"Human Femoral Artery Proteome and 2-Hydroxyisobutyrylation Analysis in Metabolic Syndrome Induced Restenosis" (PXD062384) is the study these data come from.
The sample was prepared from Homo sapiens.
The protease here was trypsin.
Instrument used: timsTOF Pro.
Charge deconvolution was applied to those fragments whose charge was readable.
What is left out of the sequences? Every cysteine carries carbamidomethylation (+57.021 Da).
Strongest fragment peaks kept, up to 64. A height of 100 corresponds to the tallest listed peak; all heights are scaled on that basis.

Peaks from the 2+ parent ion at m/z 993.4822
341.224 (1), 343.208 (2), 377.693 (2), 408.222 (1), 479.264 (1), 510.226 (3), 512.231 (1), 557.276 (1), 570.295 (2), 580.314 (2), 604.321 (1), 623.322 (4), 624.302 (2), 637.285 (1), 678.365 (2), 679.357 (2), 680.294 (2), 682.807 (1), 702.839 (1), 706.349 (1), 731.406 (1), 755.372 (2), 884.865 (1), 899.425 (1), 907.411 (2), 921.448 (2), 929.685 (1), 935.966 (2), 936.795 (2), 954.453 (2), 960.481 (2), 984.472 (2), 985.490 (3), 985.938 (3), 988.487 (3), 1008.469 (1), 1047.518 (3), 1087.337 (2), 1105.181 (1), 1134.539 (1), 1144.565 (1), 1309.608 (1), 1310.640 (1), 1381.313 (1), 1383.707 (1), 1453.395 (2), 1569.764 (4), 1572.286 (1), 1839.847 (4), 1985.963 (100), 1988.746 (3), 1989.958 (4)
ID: DSGHLLTQSSPGEPTGFQK
Reliability: 0.99
Other contenders: none close
Modified residues: none
Elemental formula: C85H132N24O31
Precursor mass error: +0.4 ppm
Intensity explained: 67%
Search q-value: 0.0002
Observed mass: 1984.950 Da
Stretches of unproven order: S2-L5, T7-Q8, P11-E13, G16-Q18
Fragment assignments:
* 479.264 = y4
* 510.226 = b5
* 580.314 = y5
* 623.322 = b6
* 706.349 = b7-18
* 921.448 = b9-18
* 935.966 = y18^2
* 960.481 = y9
* 984.472 = parent-18^2
* 1008.469 = b10-18
* 1047.518 = y10
* 1134.539 = y11
* 1309.608 = b13
* 1839.847 = b18
* 1985.963 = parent